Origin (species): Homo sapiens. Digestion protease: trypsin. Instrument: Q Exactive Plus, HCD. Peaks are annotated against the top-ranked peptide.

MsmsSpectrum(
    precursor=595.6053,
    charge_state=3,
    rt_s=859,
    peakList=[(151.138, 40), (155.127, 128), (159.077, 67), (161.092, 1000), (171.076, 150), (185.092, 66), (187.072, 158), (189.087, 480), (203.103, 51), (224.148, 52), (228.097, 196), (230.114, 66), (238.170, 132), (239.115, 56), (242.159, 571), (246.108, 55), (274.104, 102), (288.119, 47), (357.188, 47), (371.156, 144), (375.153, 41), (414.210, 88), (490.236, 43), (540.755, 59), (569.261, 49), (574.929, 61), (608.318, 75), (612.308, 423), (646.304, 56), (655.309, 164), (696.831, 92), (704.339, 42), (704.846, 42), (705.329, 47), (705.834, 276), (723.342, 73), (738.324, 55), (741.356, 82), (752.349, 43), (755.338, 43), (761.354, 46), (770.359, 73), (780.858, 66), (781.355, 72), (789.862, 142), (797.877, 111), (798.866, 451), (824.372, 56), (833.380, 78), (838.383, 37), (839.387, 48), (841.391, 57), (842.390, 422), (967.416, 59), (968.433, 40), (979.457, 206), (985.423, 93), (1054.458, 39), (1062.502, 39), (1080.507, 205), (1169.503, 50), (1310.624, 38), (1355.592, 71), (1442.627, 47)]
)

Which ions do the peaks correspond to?
| m/z | ion |
|---|---|
| 155.13 | y1+ |
| 159.08 | int. TG |
| 161.09 | a2+ |
| 171.08 | b2-H2O+ |
| 185.09 | int. TT-H2O |
| 187.07 | int. GE |
| 189.09 | b2+ |
| 203.10 | int. TT |
| 224.15 | y2-H2O+ |
| 228.10 | b3-H2O+ |
| 230.11 | int. TQ |
| 239.12 | int. TH |
| 242.16 | y2+ |
| 246.11 | b3+ |
| 274.10 | int. SGE |
| 288.12 | int. GET |
| 357.19 | y3+ |
| 371.16 | int. PTGD |
| 375.15 | b4+ |
| 414.21 | y4+ |
| 490.24 | y9++ |
| 540.76 | y10++ |
| 612.31 | y6+ |
| 646.30 | y12-H2O++ |
| 655.31 | y12++ |
| 696.83 | y13-H2O++ |
| 705.83 | y13++ |
| 723.34 | y7-H2O+ |
| 741.36 | y7+ |
| 761.35 | y14-H2O++ |
| 770.36 | y14++ |
| 789.86 | y15-H2O++ |
| 798.87 | y15++ |
| 833.38 | y16-H2O++ |
| 842.39 | y8+ |
| 979.46 | y9+ |
| 1062.50 | y10-H2O+ |
| 1080.51 | y10+ |

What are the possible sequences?
#1 TSGETTQTHTEPTGDSK(+8.01) (firm)

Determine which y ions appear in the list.
y1, y2, y3, y4, y6, y7, y8, y9, y10, y12, y13, y14 and y15.

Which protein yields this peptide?
Proliferation marker protein Ki-67 (MKI67, P46013), residues 2504 to 2520.